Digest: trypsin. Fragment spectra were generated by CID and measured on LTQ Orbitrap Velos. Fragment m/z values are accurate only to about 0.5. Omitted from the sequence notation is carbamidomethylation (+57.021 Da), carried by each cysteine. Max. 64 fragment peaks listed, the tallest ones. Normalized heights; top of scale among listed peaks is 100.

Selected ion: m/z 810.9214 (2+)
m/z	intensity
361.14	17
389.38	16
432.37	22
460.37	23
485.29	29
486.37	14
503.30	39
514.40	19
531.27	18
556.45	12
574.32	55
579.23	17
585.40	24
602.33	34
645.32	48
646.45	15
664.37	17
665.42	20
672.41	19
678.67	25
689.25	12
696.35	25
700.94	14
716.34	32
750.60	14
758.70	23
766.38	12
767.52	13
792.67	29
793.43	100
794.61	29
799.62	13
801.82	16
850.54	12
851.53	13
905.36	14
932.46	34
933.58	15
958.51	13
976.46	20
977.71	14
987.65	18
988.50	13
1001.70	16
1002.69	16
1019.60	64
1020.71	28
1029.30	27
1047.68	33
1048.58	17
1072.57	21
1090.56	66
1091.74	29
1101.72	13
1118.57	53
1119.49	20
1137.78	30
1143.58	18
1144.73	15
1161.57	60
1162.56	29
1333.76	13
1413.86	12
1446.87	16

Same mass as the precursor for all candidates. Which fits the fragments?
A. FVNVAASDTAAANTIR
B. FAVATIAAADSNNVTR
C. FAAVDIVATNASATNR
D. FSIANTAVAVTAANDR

The answer is A, FVNVAASDTAAANTIR. Match counts for b and y ions: 20 for A, 2 for B, 5 for C and 2 for D.

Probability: 99%
Fragment matches:
389.38 y3
503.30 y4
574.32 y5
645.32 y6
716.34 y7
932.46 y9
1019.60 y10
1090.56 y11
1161.57 y12
361.14 b3
460.37 b4
531.27 b5
602.33 b6
689.25 b7
905.36 b9
976.46 b10
1047.68 b11
1118.57 b12
1333.76 b14
1446.87 b15
485.29 y4-H2O
1072.57 y11-H2O
1143.58 y12-H2O
585.40 b6-NH3
672.41 b7-NH3
958.51 b10-H2O
801.82 p-H2O^2
646.45 y6 iso1
933.58 y9 iso1
1020.71 y10 iso1
1048.58 b11 iso1
1091.74 y11 iso1
1119.49 b12 iso1
1144.73 y12-H2O iso1
1162.56 y12 iso1